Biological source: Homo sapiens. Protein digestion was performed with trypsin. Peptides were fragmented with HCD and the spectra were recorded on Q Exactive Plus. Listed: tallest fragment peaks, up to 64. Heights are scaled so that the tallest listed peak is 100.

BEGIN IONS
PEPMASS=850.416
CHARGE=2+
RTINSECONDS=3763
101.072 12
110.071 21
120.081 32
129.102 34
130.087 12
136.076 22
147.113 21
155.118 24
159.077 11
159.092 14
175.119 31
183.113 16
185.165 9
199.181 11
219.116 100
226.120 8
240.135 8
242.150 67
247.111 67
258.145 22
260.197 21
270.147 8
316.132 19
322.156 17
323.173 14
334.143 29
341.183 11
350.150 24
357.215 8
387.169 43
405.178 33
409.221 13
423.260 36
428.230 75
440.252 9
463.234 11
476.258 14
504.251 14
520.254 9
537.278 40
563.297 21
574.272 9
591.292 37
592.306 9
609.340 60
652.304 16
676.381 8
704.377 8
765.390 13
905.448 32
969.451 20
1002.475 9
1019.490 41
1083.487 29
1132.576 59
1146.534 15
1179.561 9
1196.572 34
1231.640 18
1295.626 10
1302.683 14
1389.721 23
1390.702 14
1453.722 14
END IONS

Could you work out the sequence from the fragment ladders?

With a charge of 2+, the precursor at m/z 850.416 amounts to 1698.817 Da as a neutral molecule.

The y series goes from the C-terminus, and its starting value is water plus a proton (19.018):
y1 175.119: +156.101 = R
y3 409.221: +234.102 = a gap that could be A + Y, or F + S, or H + P
y4 537.278: +128.057 = Q
y5 652.304: +115.026 = D
y6 765.390: +113.086 = L/I
y8 969.451: +204.061 = a gap that could be G + M(+15.99)
y9 1083.487: +114.036 = N
y10 1196.572: +113.085 = L/I
y(n) 1453.722: +257.150 = a gap that could be E + K, or R + T
MH+ exceeds the last y ion by 246.10, corresponding to a gap that could be M(+15.99) + V

Starting from a proton (1.007), the b series reads from the N-terminus:
b2 247.111: +246.104 = a gap that could be M(+15.99) + V
b3 334.143: +87.032 = S
b4 405.178: +71.035 = A
b5 504.251: +99.073 = V

These steps get as far as (246.104 Da)SAVLN(204.061 Da)LDQ(234.102 Da)R, leaving the gaps open. I and L are not distinguished.

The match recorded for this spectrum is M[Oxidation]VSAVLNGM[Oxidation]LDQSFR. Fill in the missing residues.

M[Oxidation]V accounts for the 246.104 gap (calc. 246.104).
GM[Oxidation] accounts for the 204.061 gap (calc. 204.057).
SF accounts for the 234.102 gap (calc. 234.100).
Total: 1698.807 Da calculated, 1698.817 Da from the precursor.

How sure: good
Peak labels: 219.116 is a2, 247.111 is b2, 1132.576 is y10-CH4SO, 387.169 is b4-H2O, 1019.490 is y9-CH4SO, 537.278 is y4, 1196.572 is y10, 405.178 is b4, 120.081 is imm F, 905.448 is y8-CH4SO, 175.119 is y1, 334.143 is b3, 1083.487 is y9, 258.145 is internal VSA, 969.451 is y8, 316.132 is b3-H2O, 1231.640 is y11-CH4SO, 652.304 is y5, 183.113 is b2-CH4SO, 1302.683 is y12-CH4SO, 1453.722 is y13, 504.251 is b5, 765.390 is y6, 409.221 is y3, 101.072 is imm Q, 341.183 is b4-CH4SO, 520.254 is y4-NH3, 440.252 is b5-CH4SO, 240.135 is internal VSA-H2O, 357.215 is internal VSAV, 270.147 is b3-CH4SO